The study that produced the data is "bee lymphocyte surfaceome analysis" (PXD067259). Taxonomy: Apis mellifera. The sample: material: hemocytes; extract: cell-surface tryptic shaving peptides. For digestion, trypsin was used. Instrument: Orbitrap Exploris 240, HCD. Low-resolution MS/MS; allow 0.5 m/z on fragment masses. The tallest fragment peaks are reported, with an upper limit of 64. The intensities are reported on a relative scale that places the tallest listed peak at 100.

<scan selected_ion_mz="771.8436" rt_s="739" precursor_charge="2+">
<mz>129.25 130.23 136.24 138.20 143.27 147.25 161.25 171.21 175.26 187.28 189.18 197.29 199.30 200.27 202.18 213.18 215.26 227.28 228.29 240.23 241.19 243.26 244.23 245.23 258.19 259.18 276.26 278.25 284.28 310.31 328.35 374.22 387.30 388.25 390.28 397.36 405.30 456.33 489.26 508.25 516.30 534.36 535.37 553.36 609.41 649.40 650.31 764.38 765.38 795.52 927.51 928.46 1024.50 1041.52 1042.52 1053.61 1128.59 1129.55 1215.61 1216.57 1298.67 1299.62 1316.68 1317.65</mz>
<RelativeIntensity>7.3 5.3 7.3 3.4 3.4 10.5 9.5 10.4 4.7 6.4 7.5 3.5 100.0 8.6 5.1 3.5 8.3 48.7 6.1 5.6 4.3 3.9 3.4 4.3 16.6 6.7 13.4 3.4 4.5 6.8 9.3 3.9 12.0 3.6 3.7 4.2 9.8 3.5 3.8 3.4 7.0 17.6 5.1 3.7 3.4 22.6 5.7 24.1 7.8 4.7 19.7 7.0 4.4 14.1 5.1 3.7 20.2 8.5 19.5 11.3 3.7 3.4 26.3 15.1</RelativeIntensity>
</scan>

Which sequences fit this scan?
LLTSSNYDDEEEK
Posterior probability: 99%

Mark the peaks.
147.25 y1, 276.26 y2, 405.30 y3, 534.36 y4, 649.40 y5, 764.38 y6, 927.51 y7, 1041.52 y8, 1128.59 y9, 1215.61 y10, 1316.68 y11, 227.28 b2, 328.35 b3, 129.25 y1-H2O, 258.19 y2-H2O, 516.30 y4-H2O, 1024.50 y8-NH3, 1298.67 y11-H2O, 310.31 b3-H2O, 397.36 b4-H2O, 199.30 a2, 387.30 y3-H2O or a4, 136.24 Imm-Y, 535.37 y4 iso1, 650.31 y5 iso1, 765.38 y6 iso1, 928.46 y7 iso1, 1042.52 y8 iso1, 1129.55 y9 iso1, 1216.57 y10 iso1, 1317.65 y11 iso1

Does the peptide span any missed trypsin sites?
No.

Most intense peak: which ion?
The ion at m/z 199.30 is a2, corresponding to the first 2 residues (LL), charge 1+, minus CO.

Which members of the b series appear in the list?
b2 and b3.